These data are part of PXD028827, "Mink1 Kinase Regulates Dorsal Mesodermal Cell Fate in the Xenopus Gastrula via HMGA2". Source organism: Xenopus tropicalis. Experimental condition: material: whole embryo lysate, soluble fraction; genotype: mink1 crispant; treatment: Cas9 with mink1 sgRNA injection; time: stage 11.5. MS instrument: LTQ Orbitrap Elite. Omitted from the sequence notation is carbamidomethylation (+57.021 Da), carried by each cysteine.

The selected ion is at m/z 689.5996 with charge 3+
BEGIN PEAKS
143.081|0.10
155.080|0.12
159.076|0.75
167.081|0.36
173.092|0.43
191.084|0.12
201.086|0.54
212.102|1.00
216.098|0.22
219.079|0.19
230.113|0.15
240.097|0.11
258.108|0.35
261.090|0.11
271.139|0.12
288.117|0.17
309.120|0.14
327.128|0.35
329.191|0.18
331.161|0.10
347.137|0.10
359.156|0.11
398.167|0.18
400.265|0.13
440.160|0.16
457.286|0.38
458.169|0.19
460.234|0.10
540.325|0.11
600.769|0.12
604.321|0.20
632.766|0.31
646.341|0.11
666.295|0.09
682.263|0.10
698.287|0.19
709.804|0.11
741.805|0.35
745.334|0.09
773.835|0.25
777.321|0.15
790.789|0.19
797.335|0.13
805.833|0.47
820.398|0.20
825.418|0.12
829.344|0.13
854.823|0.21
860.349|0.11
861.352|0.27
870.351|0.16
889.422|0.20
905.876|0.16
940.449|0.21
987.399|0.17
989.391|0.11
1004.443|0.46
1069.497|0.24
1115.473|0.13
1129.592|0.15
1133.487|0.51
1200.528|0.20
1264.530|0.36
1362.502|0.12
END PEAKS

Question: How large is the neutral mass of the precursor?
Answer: From (m/z − 1.00728) × 3 we get 2065.777 Da.

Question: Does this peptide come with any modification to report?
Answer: The answer is yes: phosphorylation on S12 and oxidation on M15.

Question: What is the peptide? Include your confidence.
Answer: ASAEGASMMEDS[Phospho]SEM[Oxidation]GPRK (high, 90%); or ASAEGASMMEDSS[Phospho]EM[Oxidation]GPRK (very low, 5%)
Too few site-determining ions to place the modification firmly.

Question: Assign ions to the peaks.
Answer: 212.102: b_3-H2O, 159.076: b_2, 201.086: int(AE), 1133.487: y_10-H3PO4, 805.833: y_15-H3PO4++, 1004.443: y_9-H3PO4, 173.092: int(AE-CO), 457.286: y_4, 1264.530: y_11-H3PO4, 741.805: y_13-H3PO4++, 258.108: int(AEG), 632.766: y_11-H3PO4++, 216.098: int(GAS), 854.823: y_15++, 820.398: y_7, 604.321: y_5, 889.422: y_8-H3PO4, 698.287: y_12-H3PO4++, 219.079: int(SM), 790.789: y_13++, 398.167: b_5-H2O, 288.117: int(SAE), 987.399: y_8, 870.351: y_16-H3PO4++, 905.876: y_17-H3PO4++, 230.113: b_3, 777.321: y_14-H3PO4++, 400.265: y_3, 155.080: int(GP), 191.084: int(SM-CO), 1362.502: y_11, 240.097: int(AEG-H2O), 359.156: b_4, 540.325: y_5-CH4SO, 261.090: int(ME), 331.161: a_4, 347.137: int(GASM)

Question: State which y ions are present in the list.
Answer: y3, y4, y5, y7, y8, y11, y13 and y15.

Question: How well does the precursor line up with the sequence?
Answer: The deviation from the calculated m/z of 689.6003 is -1.1 ppm.

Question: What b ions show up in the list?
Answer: b2, b3 and b4.